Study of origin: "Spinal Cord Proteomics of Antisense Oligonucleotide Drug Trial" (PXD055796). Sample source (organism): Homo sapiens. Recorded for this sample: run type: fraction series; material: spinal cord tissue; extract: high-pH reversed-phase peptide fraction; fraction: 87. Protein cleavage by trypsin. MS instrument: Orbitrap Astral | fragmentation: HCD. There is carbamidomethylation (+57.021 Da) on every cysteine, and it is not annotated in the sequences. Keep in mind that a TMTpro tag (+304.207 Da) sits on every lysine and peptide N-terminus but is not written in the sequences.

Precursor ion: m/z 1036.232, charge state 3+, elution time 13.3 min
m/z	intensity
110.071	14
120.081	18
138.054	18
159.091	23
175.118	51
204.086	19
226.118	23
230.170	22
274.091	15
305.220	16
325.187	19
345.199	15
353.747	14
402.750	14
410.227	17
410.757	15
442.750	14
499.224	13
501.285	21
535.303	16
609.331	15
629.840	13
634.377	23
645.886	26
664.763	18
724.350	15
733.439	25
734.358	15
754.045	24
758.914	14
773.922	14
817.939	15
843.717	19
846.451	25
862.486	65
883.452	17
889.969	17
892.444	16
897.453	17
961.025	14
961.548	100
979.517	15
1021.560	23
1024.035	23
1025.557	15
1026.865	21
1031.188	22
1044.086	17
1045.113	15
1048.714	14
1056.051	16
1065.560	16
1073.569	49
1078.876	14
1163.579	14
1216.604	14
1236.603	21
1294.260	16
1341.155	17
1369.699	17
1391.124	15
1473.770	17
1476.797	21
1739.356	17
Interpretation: ETVVEVPQVTWEDIGGLEDVKR
Estimated probability: 0.90
Calculated monoisotopic mass: 3105.6843 Da; Intensity explained: 35%; Organism: Homo sapiens; Residues the ladder does not order: E1-T2, P7-Q8, V9-D13, I14-D19, V20-K21
Peak assignments: 159.091 Imm-W | 175.118 y1+ | 325.187 internal-VPQ | 353.747 y3++ | 402.750 y4-NH3++ | 535.303 b2+ | 634.377 b3+ | 645.886 y9++ | 733.439 b4+ | 758.914 y11-H2O++ | 862.486 b5+ | 961.025 y14++ | 961.548 b6+ | 1073.569 y16++